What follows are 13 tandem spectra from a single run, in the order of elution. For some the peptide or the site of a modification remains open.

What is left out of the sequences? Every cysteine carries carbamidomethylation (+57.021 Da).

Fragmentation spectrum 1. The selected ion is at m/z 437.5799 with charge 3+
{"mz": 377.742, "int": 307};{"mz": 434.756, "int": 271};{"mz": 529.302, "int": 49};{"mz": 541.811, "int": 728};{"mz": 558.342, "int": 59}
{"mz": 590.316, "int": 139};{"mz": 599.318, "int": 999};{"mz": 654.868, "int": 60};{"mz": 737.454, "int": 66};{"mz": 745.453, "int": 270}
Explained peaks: 377.742 [y_7++] | 434.756 [y_8++] | 541.811 [y_10++] | 558.342 [y_5] | 590.316 [y_11-H2O++] | 599.318 [y_11++] | 737.454 [y_7-NH3]
Candidate peptides:
1. LDDVNPVGLGRR (confidence 90%)

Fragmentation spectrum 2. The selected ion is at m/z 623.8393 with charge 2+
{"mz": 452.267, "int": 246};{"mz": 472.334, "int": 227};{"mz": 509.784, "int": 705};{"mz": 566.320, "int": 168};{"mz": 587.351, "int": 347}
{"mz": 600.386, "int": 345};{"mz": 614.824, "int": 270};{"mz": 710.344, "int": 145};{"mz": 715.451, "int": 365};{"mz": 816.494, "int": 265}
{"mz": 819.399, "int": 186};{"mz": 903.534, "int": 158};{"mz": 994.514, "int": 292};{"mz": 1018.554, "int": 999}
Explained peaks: 452.267 [y_8++] | 472.334 [y_4] | 509.784 [y_9++] | 566.320 [y_10++] | 587.351 [y_5] | 614.824 [parent-H2O++] | 715.451 [y_6] | 816.494 [y_7] | 903.534 [y_8] | 1018.554 [y_9]
Candidate peptides:
1. DIDSTKDLIAR (confidence 99%)

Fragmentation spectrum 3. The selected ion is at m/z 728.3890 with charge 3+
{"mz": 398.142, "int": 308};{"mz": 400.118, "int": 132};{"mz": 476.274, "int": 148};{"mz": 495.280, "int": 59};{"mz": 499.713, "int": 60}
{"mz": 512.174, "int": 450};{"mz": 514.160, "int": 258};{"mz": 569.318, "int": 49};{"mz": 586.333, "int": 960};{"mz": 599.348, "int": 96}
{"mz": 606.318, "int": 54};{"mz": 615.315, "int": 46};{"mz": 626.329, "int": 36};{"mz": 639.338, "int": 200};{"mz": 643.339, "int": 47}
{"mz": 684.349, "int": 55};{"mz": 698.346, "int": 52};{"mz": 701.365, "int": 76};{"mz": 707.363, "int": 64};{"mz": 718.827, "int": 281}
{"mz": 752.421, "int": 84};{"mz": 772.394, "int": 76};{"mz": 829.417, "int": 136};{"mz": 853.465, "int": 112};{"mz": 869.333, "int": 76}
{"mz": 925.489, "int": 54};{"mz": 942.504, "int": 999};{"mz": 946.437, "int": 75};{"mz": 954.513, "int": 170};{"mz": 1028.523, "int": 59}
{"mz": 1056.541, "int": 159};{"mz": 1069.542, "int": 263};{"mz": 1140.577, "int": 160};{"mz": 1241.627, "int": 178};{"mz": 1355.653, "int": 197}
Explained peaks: 476.274 [y_4] | 599.348 [b_5] | 606.318 [b_11-H2O++] | 615.315 [b_11++] | 639.338 [y_5] | 707.363 [b_13-H2O++] | 752.421 [y_6] | 853.465 [y_7] | 925.489 [b_8-NH3] | 954.513 [y_8] | 1069.542 [y_9] | 1140.577 [y_10] | 1241.627 [y_11] | 1355.653 [y_12]
Candidate peptides:
1. KELIDTKNTADTTIYSIEK (confidence 99%)

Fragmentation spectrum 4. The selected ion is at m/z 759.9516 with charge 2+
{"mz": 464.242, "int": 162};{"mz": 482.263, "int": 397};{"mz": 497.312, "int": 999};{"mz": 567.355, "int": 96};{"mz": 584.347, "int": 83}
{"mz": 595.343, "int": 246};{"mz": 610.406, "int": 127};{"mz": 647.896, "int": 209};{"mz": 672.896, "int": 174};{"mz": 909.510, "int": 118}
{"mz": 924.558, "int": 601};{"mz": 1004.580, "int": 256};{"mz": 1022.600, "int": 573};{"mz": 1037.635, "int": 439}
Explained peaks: 482.263 [b_4] | 497.312 [y_5] | 567.355 [a_5] | 595.343 [b_5] | 610.406 [y_6] | 647.896 [y_12++] | 909.510 [b_8] | 924.558 [y_9] | 1004.580 [b_9-H2O] | 1022.600 [b_9] | 1037.635 [y_10]
Candidate peptides:
1. [Gln->pyro-Glu]-QLKELGEKIPGPVK (confidence 90%)

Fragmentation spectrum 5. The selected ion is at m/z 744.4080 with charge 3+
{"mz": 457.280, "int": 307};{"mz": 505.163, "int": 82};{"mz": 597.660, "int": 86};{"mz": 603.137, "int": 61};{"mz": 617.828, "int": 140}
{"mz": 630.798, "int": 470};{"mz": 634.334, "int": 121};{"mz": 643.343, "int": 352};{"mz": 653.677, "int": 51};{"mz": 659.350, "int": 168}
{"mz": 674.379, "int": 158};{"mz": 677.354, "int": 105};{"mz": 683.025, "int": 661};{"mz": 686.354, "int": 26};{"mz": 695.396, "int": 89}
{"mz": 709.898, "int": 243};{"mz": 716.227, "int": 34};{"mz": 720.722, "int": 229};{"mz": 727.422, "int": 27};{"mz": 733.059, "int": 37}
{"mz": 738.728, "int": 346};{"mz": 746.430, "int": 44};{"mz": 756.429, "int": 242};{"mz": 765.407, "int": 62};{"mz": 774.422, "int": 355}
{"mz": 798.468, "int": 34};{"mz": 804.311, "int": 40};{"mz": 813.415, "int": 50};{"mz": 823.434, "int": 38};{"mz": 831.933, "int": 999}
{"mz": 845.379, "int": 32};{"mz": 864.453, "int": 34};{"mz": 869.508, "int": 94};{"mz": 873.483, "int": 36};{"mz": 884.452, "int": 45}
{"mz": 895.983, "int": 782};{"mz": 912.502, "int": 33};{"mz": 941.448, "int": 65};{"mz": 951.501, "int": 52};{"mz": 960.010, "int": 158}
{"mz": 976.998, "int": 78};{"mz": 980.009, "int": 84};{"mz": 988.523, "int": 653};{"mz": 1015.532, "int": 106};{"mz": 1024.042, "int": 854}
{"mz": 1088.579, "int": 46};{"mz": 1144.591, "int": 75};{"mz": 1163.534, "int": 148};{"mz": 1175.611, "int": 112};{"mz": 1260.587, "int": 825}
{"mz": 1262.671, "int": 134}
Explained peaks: 659.350 [y_19+++] | 674.379 [y_13++] | 683.025 [y_20+++] | 709.898 [y_14++] | 720.722 [y_21+++] | 727.422 [y_7-NH3] | 738.728 [parent-NH3+++] | 765.407 [y_15-H2O++] | 774.422 [y_15++] | 798.468 [y_8-NH3] | 813.415 [b_8] | 831.933 [y_16++] | 884.452 [b_9] | 895.983 [y_17++] | 912.502 [y_9-NH3] | 951.501 [y_18-NH3++] | 960.010 [y_18++] | 980.009 [y_19-NH3++] | 988.523 [y_19++] | 1015.532 [y_20-NH3++] | 1024.042 [y_20++] | 1144.591 [b_11]
Candidate peptides:
1. ALAGQKDEALFSANAAALASRR (confidence 90%)

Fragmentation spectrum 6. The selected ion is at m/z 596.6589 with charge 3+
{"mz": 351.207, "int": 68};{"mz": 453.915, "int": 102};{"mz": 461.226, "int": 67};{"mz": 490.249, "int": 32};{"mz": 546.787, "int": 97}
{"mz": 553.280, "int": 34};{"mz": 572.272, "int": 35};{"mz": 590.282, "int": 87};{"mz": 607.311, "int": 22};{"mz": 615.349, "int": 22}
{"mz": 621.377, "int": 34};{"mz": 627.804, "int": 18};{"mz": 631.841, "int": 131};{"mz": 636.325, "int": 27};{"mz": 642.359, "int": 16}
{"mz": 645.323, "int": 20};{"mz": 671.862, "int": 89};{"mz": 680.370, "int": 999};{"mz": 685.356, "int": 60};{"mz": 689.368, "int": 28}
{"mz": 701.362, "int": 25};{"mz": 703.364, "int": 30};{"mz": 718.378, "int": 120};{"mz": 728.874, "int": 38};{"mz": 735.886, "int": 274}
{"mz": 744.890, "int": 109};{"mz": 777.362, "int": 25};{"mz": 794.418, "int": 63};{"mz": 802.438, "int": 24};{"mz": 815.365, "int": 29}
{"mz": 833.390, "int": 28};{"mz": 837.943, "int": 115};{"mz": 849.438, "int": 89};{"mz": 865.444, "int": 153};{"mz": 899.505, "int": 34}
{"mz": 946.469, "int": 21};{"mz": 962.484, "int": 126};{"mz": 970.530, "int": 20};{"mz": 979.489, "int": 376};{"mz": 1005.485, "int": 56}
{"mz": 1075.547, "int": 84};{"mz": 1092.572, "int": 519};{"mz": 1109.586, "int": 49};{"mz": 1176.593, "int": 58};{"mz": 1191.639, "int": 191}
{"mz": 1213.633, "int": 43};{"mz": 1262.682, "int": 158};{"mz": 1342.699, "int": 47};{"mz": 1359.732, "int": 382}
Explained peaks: 490.249 [y_8++] | 546.787 [y_9++] | 572.272 [y_5-H2O] | 590.282 [y_5] | 631.841 [y_11++] | 642.359 [PAVLNF internal] | 671.862 [y_12-NH3++] | 680.370 [y_12++] | 718.378 [y_6] | 735.886 [y_13-H2O++] | 744.890 [y_13++] | 794.418 [y_14++] | 837.943 [y_15++] | 865.444 [y_7] | 979.489 [y_8] | 1075.547 [y_9-NH3] | 1092.572 [y_9] | 1191.639 [y_10] | 1262.682 [y_11] | 1342.699 [y_12-NH3] | 1359.732 [y_12]
Candidate peptides:
1. ISVEPAVLNFKEANEK (confidence 99%)

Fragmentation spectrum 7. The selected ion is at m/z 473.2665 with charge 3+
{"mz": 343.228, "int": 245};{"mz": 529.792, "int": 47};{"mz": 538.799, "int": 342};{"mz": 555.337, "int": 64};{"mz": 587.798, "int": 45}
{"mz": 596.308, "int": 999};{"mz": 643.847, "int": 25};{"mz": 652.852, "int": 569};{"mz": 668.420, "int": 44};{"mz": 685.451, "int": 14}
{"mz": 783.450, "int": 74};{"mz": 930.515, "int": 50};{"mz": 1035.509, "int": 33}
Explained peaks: 343.228 [y_5++] | 529.792 [y_8-H2O++] | 538.799 [y_8++] | 555.337 [y_4-NH3] | 587.798 [y_9-NH3++] | 596.308 [y_9++] | 643.847 [y_10-H2O++] | 652.852 [y_10++] | 668.420 [y_5-NH3] | 685.451 [y_5] | 783.450 [y_6-NH3] | 930.515 [y_7-NH3]
Candidate peptides:
1. LLDEFDLLQRR (confidence 90%)

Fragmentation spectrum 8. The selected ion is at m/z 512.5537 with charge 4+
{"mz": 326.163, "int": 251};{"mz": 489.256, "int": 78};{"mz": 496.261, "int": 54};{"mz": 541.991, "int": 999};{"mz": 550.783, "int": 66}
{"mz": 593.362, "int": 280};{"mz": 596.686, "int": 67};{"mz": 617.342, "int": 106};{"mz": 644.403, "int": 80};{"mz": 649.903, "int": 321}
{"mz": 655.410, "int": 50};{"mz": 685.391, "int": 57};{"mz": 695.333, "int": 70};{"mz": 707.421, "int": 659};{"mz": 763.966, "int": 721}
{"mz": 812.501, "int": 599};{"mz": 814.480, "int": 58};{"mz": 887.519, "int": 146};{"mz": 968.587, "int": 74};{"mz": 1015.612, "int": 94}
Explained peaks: 541.991 [y_15+++] | 593.362 [y_11++] | 644.403 [y_6] | 649.903 [y_12++] | 707.421 [y_13++] | 763.966 [y_14++] | 812.501 [y_15++] | 887.519 [y_8] | 1015.612 [y_9]
Candidate peptides:
1. FLYPLDIGIKDKIEAIAK (confidence 90%)

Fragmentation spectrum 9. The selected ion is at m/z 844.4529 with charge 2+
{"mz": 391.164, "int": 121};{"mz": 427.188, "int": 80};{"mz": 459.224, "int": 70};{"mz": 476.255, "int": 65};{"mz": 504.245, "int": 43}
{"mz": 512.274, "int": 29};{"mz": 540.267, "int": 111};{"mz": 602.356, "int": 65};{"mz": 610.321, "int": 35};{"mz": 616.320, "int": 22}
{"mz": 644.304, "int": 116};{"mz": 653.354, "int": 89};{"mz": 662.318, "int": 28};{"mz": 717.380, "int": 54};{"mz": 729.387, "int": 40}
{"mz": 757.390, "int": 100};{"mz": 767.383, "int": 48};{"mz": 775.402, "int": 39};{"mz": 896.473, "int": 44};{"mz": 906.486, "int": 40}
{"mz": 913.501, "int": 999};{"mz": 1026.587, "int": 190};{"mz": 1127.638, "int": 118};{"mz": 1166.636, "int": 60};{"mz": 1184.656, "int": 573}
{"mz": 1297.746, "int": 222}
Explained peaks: 391.164 [b_4] | 427.188 [PVDD internal] | 476.255 [a_5] | 504.245 [b_5] | 540.267 [PVDDL internal] | 602.356 [y_5] | 644.304 [b_7-H2O] | 653.354 [PVDDLI internal] | 662.318 [b_7] | 717.380 [y_6] | 757.390 [b_8-H2O] | 775.402 [b_8] | 896.473 [y_8-NH3] | 913.501 [y_8] | 1026.587 [y_9] | 1127.638 [y_10] | 1166.636 [y_11-H2O] | 1184.656 [y_11] | 1297.746 [y_12]
Candidate peptides:
1. FGGELGTIPVDDLINK (confidence 90%)

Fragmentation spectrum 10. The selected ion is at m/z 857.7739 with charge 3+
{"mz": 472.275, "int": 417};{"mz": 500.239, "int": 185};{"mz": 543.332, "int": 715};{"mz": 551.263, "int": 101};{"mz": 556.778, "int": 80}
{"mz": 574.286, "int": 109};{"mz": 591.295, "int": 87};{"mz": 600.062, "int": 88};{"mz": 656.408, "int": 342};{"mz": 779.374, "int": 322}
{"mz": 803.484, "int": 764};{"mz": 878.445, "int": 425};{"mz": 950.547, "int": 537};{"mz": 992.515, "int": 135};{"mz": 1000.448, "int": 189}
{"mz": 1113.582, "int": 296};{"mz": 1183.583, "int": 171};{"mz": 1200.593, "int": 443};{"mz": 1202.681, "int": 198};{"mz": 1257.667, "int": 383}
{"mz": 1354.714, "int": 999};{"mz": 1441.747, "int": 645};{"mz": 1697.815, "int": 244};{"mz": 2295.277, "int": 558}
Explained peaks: 500.239 [b_8-H2O++] | 543.332 [y_5] | 556.778 [b_9-H2O++] | 656.408 [y_6] | 803.484 [y_7] | 950.547 [y_8] | 1000.448 [b_8-NH3] | 1257.667 [y_11] | 1354.714 [y_12] | 1441.747 [y_13]
Candidate peptides:
1. QELFFSHQLSPGSYFFLPLGTR (confidence 90%)

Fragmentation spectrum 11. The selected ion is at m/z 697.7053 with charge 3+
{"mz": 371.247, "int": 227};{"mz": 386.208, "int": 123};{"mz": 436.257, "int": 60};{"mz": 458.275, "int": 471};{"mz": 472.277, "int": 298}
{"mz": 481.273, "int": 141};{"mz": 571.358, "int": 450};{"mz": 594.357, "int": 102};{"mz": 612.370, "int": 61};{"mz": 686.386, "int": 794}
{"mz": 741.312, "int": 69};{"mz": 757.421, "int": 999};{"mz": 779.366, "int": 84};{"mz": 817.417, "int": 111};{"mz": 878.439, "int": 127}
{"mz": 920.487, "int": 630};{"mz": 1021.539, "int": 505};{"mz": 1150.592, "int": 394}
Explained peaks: 371.247 [y_3] | 386.208 [b_4] | 458.275 [y_4] | 481.273 [b_5-H2O] | 571.358 [y_5] | 594.357 [b_6-H2O] | 612.370 [b_6] | 686.386 [y_6] | 757.421 [y_7] | 920.487 [y_8] | 1021.539 [y_9] | 1150.592 [y_10]
Candidate peptides:
1. GINTLLSLEETYADISPVR (confidence 99%)

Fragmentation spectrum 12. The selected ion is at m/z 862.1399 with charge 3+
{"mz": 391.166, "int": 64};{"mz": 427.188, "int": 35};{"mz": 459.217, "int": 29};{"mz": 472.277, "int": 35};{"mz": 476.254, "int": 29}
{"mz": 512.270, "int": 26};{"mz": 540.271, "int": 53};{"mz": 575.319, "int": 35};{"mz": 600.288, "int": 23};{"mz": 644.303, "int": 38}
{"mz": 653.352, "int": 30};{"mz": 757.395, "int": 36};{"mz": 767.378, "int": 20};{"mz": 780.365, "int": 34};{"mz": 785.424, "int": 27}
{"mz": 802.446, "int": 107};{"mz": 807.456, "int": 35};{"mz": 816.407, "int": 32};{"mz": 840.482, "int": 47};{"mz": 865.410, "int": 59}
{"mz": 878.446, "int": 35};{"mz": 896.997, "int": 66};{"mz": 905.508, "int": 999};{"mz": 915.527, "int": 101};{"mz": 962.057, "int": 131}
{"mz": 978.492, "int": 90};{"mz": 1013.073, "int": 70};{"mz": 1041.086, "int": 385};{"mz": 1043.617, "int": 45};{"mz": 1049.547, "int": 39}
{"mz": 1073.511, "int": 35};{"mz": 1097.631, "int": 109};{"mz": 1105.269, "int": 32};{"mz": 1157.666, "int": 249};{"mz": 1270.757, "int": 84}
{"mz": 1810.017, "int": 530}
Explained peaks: 391.166 [b_4] | 427.188 [PVDD internal] | 540.271 [PVDDL internal] | 575.319 [y_5] | 644.303 [b_7-H2O] | 653.352 [PVDDLI internal] | 757.395 [b_8-H2O] | 785.424 [y_7-NH3] | 802.446 [y_7] | 807.456 [y_14++] | 896.997 [y_16-NH3++] | 905.508 [y_16++] | 915.527 [y_8] | 962.057 [y_17++] | 1041.086 [b_20++] | 1043.617 [y_9] | 1097.631 [y_20++] | 1157.666 [y_10] | 1270.757 [y_11] | 1810.017 [y_16]
Candidate peptides:
1. FGGELGTIPVDDLINKINIAVETR (confidence 90%)

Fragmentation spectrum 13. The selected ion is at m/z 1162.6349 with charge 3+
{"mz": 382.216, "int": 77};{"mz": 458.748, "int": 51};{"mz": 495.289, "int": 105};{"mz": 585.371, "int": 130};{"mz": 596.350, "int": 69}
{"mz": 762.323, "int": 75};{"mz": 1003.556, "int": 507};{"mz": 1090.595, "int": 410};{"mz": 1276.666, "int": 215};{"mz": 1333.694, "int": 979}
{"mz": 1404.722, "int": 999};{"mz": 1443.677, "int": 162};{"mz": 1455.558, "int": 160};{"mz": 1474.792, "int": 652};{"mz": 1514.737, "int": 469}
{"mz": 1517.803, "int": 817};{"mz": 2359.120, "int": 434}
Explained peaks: 495.289 [PGLNI internal] | 585.371 [y_5] | 1003.556 [y_9] | 1090.595 [y_10] | 1276.666 [y_11] | 1333.694 [y_12] | 1404.722 [y_13] | 1474.792 [b_16] | 1517.803 [y_14]
Candidate peptides:
1. GPSVAGPEIAKPDIAAPGLNILAGWSPFSSPSLLR (confidence 60%)

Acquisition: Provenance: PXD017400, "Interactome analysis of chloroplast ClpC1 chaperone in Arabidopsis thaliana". Biological source: Arabidopsis thaliana. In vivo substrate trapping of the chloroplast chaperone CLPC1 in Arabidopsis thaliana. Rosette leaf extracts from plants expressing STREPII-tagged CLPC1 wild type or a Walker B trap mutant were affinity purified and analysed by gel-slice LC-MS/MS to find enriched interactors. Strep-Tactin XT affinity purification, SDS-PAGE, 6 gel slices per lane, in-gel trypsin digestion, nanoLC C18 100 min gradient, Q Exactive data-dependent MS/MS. Proteins were subjected to digestion with trypsin. Spectra from Q Exactive.